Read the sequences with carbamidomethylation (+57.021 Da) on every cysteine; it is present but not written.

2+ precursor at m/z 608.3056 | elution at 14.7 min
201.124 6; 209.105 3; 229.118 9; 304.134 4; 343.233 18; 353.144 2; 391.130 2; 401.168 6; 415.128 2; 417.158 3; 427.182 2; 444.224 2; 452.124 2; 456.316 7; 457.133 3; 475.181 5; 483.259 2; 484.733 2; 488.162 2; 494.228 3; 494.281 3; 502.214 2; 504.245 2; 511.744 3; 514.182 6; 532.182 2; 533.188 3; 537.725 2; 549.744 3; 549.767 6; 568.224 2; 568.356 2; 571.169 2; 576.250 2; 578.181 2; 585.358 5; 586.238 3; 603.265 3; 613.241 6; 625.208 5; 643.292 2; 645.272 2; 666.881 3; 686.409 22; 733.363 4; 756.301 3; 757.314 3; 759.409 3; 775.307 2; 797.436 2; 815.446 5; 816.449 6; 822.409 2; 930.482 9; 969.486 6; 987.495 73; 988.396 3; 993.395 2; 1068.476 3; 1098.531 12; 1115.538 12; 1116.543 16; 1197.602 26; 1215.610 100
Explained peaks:
- 201.124: a2+
- 229.118: b2+
- 343.233: y3+
- 401.168: b4+
- 456.316: y4+
- 549.767: y10-H2O++
- 585.358: y5+
- 613.241: b6-H2O+
- 686.409: y6+
- 797.436: y7-H2O+
- 815.446: y7+
- 930.482: y8+
- 969.486: y9-H2O+
- 987.495: y9+
- 1098.531: y10-H2O+
- 1116.543: y10+
- 1215.610: precursor+
Proposed peptides: {"VEGDETELPVK": 0.99}
Theoretical neutral mass: 1214.6030 Da
Precursor mass error: -5.3 ppm
Matched intensity: 66%
Bonds covered: 8 of 10
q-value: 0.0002
Source protein: Thioredoxin reductase (Amuc_1269, B2URK9)
Organism: Akkermansia muciniphila
Measured neutral mass: 1214.597 Da
Cleavage: one end was not made by the enzyme
Residues the ladder does not order: P9-K11

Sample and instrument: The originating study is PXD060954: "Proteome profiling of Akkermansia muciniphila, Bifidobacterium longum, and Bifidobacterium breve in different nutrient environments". Biological source: Akkermansia muciniphila ATCC BAA-835. The sample: strain: ATCC BAA-835; treatment: monoculture; medium: BHI base medium; material: cell pellet; time: 24 h. Proteins were subjected to digestion with trypsin. MS used: timsTOF Pro.